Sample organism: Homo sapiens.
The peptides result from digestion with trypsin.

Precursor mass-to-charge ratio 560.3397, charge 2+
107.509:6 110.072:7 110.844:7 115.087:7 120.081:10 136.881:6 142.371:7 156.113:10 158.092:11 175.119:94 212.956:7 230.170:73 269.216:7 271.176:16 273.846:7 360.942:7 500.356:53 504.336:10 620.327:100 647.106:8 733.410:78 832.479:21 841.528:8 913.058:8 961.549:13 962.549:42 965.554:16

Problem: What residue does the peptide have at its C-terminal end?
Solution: Arginine, R.

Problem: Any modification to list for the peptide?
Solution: Yes, the peptide has a TMT 6/10/11-plex tag on the N-terminus.

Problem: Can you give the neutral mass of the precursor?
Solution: With 1.00728 as the proton mass, (m/z − 1.00728) × 2 = 1118.665 Da.

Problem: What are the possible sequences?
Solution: (+229.16)-FQDLVLR (90%)

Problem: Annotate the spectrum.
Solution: 175.12 [y1]; 500.36 [y4]; 620.33 [b3]; 733.41 [b4]; 832.48 [b5]; 158.09 [y1-17]; 271.18 [y2-17]; 120.08 [F immonium]; 230.17 [whole tag]

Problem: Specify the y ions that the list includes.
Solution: y1 and y4.

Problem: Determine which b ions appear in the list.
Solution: b3, b4 and b5.